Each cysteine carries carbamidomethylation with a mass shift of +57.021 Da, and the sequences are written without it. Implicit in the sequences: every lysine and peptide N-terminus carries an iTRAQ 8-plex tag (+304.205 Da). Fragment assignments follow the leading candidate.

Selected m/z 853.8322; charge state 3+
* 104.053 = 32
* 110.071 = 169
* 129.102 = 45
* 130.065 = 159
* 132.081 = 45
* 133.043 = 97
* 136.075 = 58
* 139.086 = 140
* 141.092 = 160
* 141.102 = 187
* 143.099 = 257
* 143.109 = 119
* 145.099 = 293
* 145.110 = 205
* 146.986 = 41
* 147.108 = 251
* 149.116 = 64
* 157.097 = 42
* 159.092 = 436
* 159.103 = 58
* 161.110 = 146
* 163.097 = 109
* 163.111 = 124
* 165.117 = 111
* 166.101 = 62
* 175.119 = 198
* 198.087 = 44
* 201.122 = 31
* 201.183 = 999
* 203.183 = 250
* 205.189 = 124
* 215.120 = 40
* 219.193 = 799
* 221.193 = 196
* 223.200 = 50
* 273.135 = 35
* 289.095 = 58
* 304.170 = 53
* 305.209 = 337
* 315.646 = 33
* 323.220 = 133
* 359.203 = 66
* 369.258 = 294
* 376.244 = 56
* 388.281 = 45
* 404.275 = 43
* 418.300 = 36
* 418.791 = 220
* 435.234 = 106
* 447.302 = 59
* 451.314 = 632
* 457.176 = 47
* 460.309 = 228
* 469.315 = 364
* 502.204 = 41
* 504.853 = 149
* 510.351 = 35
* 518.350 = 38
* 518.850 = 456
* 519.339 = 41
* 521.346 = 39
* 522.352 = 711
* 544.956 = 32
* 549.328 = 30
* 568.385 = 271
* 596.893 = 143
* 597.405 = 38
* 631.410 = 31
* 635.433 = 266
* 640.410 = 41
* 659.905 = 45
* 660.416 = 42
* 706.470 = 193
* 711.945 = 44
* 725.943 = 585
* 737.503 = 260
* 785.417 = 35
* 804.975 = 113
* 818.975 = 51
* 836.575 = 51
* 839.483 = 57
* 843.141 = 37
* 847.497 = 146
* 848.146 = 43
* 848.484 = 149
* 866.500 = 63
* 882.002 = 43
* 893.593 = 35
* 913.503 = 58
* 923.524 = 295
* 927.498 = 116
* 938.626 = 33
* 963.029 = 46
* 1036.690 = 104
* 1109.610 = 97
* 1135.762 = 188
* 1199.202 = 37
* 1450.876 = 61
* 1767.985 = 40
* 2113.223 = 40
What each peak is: 451.314 [y1 +K]; 522.352 [y2 +A]; 635.433 [y3 +I]; 706.470 [y4 +A]; 866.500 [y5 +C]; 923.524 [y6 +G]; 1109.610 [y7 +W]; 737.503 [b1 +K]; 369.258 [b1^2]; 836.575 [b2 +V]; 418.791 [b2^2]; 469.315 [b3^2 +T]; 1036.690 [b4 +V]; 518.850 [b4^2]; 1135.762 [b5 +V]; 568.385 [b5^2]; 596.893 [b6^2 +G]; 640.410 [b7^2 +S]; 1450.876 [b9 +GN]; 725.943 [b9^2]; 818.975 [b10^2 +W]; 847.497 [b11^2 +G]; 927.498 [b12^2 +C]; 963.029 [b13^2 +A]; 460.309 [b3-18^2]; 631.410 [b7-18^2]; 659.905 [b8-18^2]; 660.416 [b8-17^2]; 848.146 [prec-17^3]; 129.102 [internal VG-28]; 157.097 [internal VG]; 201.122 [internal VT]; 289.095 [internal GCA]; 133.043 [Imm-C(cam)]; 159.092 [Imm-W]; 305.209 [intact tag]
Top hit: KVTVVGSGNWGCAIAK
Est. probability: 99%
Runners-up: none
Modifications: only the fixed ones; Matched intensity: 49%; Backbone bonds with an ion: 14 of 15; Neutral mass: 2558.475 Da; Order not fixed by the main ion series: G8-N9

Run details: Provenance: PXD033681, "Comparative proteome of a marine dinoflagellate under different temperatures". Taxonomy: Prorocentrum donghaiense. Recorded for this sample: material: cells; medium: K medium in filtered seawater (30 psu); itraq mix: 19, 22, 25 and 28 °C, two biological replicates each. The protein sample was treated with trypsin for digestion. Instrument used: Q Exactive. Fragmentation used: HCD.